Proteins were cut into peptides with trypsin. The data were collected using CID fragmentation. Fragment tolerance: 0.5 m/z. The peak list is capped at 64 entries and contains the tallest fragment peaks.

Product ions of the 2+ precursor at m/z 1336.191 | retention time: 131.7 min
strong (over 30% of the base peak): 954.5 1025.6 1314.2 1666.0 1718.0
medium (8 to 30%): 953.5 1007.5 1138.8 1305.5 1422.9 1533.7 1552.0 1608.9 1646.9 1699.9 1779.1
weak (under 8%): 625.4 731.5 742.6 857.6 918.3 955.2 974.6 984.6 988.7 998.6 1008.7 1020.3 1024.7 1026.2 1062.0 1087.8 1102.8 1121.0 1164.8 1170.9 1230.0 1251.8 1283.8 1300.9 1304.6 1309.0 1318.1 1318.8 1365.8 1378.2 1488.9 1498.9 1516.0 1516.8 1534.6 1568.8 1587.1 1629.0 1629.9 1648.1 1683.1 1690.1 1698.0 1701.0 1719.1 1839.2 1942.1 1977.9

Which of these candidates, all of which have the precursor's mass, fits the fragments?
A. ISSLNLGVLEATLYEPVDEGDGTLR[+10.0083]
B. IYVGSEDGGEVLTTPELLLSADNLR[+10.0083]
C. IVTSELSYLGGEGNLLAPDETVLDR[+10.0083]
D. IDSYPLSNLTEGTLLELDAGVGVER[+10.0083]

C, peptide IVTSELSYLGGEGNLLAPDETVLDR[+10.0083].

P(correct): 0.99
Marked peaks: 625.4 [b(6)-H2O], 742.6 [y(6)], 857.6 [y(7)], 954.5 [y(8)], 988.7 [b(9)-H2O], 1007.5 [y(9)-H2O], 1025.6 [y(9)], 1102.8 [b(11)-H2O], 1138.8 [y(10)], 1251.8 [y(11)], 1365.8 [y(12)], 1422.9 [y(13)], 1516.0 [b(15)-H2O], 1533.7 [b(15)], 1534.6 [b(15) iso1], 1552.0 [y(14)], 1608.9 [y(15)], 1629.0 [b(16)-H2O], 1629.9 [b(16)-NH3], 1646.9 [b(16)], 1648.1 [b(16) iso1], 1666.0 [y(16)], 1699.9 [b(17)-H2O], 1718.0 [b(17)], 1719.1 [b(17) iso1], 1779.1 [y(17)], 1942.1 [y(18)]